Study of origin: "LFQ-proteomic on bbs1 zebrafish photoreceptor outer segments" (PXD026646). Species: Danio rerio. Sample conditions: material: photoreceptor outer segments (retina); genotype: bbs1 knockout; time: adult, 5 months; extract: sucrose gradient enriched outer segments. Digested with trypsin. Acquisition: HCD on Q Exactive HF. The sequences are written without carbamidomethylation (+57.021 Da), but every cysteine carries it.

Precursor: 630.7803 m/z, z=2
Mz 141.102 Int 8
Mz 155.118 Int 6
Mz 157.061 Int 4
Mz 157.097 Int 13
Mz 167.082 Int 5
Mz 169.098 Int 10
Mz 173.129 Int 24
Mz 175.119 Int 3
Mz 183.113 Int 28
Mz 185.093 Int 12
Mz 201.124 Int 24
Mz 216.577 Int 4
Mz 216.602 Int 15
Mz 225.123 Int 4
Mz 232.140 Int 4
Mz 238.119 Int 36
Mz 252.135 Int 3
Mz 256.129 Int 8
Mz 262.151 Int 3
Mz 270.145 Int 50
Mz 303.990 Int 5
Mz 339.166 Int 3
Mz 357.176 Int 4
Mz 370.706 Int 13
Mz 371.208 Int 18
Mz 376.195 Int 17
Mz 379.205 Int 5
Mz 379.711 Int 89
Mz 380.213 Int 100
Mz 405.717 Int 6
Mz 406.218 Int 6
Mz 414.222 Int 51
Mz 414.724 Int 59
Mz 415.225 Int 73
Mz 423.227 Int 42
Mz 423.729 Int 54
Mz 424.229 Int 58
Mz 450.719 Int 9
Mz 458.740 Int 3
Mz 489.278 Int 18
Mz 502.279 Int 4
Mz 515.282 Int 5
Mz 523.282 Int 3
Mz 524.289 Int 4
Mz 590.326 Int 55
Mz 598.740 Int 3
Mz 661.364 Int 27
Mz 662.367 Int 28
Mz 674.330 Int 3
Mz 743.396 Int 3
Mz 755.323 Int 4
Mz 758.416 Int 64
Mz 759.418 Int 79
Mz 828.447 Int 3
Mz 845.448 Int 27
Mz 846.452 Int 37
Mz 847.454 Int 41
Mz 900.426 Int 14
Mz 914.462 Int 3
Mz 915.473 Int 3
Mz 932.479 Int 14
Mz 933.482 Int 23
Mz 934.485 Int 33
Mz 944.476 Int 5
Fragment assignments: 175.119 y(1) | 502.279 y(4) | 674.330 y(6) | 900.426 y(8) | 450.719 y(8)(2+)
Interpretation: ESGSPEGDVPMR [90%]
Formula: C50H81N15O21S
Precursor error: +0.7 ppm
Explained intensity: 2%
Bond coverage: 4 of 11
From protein: Collapsin response mediator protein 5.2 (dpysl5b, Q52PJ8)
Protein positions: 507-518
Taxon: Danio rerio
Measured neutral mass: 1259.546 Da